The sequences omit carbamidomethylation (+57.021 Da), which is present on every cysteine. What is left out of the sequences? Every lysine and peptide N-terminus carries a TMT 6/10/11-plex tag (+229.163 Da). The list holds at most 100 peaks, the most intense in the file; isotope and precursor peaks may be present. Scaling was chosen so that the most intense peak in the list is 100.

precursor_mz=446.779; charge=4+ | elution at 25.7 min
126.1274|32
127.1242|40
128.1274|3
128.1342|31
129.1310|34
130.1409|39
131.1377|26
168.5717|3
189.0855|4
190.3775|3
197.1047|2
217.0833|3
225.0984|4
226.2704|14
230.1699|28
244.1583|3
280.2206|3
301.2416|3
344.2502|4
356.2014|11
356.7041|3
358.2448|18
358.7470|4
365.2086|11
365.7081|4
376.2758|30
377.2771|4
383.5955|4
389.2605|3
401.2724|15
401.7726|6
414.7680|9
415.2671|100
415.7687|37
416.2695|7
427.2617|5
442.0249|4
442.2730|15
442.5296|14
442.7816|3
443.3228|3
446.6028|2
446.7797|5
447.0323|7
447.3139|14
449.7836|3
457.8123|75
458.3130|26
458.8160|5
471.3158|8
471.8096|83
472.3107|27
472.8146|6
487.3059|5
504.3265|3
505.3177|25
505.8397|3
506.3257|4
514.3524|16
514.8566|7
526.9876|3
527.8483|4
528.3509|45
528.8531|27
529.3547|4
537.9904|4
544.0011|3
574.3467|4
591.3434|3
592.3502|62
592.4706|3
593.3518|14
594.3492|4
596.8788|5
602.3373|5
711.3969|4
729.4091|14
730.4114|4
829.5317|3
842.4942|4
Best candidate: KQNLLHSEK (0.99)
Modified residues: only the fixed ones; Intensity explained: 75%; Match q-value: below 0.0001; Taxon: Homo sapiens; Precursor neutral mass: 1783.087 Da
Marked peaks: reporter = 126.1274, reporter = 127.1242, reporter = 128.1274, reporter = 128.1342, reporter = 129.1310, reporter = 130.1409, reporter = 131.1377, internal-SE-CO = 189.0855, internal-HS-CO = 197.1047, internal-SE = 217.0833, internal-HS = 225.0984, tag ion = 230.1699, y2-H2O 2+ = 244.1583, y4-H2O 2+ = 356.2014, y4-H2O 2+ isotope = 356.7041, b2 2+ = 358.2448, b2 2+ isotope = 358.7470, y4 2+ = 365.2086, y4 2+ isotope = 365.7081, y1 = 376.2758, y1 isotope = 377.2771, b3 2+ = 415.2671, b3 2+ isotope = 415.7687, b3 2+ 2nd isotope = 416.2695, b7 3+ = 427.2617, p-H2O 4+ = 442.2730, p 4+ = 446.7797, p 4+ isotope = 447.0323, b4 2+ = 471.8096, b4 2+ isotope = 472.3107, b4 2+ 2nd isotope = 472.8146, y2-H2O = 487.3059, y2 = 505.3177, y2 isotope = 506.3257, b5 2+ = 528.3509, b5 2+ isotope = 528.8531, b5 2+ 2nd isotope = 529.3547, y3-H2O = 574.3467, y3 = 592.3502, y3 isotope = 593.3518, b6 2+ = 596.8788, y4-H2O = 711.3969, y4 = 729.4091, y4 isotope = 730.4114, b3 = 829.5317, y5 = 842.4942

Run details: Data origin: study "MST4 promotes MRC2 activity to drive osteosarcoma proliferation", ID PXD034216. The biological source of the sample is Homo sapiens. Recorded for this sample: strain: SaOS-2; material: osteosarcoma cells; tmt mix: MST4 overexpression and empty vector control, three replicates each. Protease used: trypsin. MS2 spectra: HCD, acquired on Orbitrap Fusion.